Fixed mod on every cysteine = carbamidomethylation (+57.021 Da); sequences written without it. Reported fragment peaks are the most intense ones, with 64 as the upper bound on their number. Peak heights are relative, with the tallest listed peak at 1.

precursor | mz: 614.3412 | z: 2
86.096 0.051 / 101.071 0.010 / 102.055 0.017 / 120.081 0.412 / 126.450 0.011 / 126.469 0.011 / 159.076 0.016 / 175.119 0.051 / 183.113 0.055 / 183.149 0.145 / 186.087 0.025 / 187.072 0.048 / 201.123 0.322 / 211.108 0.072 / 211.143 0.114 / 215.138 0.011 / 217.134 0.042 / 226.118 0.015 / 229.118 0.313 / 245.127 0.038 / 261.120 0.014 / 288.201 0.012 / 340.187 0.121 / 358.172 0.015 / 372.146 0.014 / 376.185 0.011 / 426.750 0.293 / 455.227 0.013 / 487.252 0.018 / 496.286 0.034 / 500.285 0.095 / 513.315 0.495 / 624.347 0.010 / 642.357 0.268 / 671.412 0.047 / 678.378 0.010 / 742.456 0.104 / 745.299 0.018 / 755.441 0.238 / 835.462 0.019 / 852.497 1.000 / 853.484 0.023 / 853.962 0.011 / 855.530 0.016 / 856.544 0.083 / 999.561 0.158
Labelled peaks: y1 175.12; y2 288.20; y4 513.32; y5 642.36; y6 755.44; y7 852.50; y7^2+ 426.75; y8 999.56; y8^2+ 500.29; b2 229.12; b3 376.19; y4-17 496.29; y5-18 624.35; y7-17 835.46; b2-18 211.11; b3-18 358.17; b4-18 455.23; a1 102.06; a2 201.12; internal PL-28 183.15; internal PL 211.14; internal FP-28 217.13; internal PQ 226.12; internal FP 245.13; internal PLE 340.19; internal FPLE 487.25; internal PLEPQI 678.38; L/I immonium 86.10; Q immonium 101.07; F immonium 120.08
Top hit: EVFPLEPQIR
Chance of being right: 99%
Not ruled out: none
Mods: none
Error: +1.6 ppm
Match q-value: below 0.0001
Observed mass: 1226.668 Da
Order taken from the database: E1-V2, P7-Q8

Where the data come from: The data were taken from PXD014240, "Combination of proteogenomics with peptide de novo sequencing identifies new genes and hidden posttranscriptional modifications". Material from Sordaria macrospora was analysed. The digest was prepared with trypsin.